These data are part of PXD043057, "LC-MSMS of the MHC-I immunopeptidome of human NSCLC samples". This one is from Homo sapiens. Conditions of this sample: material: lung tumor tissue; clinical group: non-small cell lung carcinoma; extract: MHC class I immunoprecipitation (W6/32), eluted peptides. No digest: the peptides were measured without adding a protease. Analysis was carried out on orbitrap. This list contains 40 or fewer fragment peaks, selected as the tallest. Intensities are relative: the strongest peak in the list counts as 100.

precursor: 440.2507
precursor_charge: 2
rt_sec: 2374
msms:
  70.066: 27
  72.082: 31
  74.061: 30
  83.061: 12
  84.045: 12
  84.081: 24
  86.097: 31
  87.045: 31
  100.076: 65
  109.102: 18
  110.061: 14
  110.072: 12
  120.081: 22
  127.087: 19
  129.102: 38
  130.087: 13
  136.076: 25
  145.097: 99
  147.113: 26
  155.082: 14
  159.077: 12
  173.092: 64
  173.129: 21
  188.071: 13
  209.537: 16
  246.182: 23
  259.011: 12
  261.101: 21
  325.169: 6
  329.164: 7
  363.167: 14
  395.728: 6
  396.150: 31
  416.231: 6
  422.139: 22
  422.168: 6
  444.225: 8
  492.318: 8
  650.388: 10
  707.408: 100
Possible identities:
  ATGGTFVVK (prob. 0.99)
Modifications: none; Elemental formula: C40H66N10O12; Monoisotopic mass: 878.4862 Da; Precursor error: +0.8 ppm; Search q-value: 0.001; Species: Homo sapiens
What each peak is: 72.08 Imm-V | 74.06 Imm-T | 84.08 Imm-K-NH3 | 120.08 Imm-F | 129.10 y1-H2O | 130.09 y1-NH3 | 145.10 a2 | 147.11 y1 | 155.08 b2-H2O | 159.08 int. TG | 173.09 b2 | 246.18 y2 | 363.17 int. GGTF | 395.73 y8-H2O(2+) | 492.32 y4 | 650.39 y6 | 707.41 y7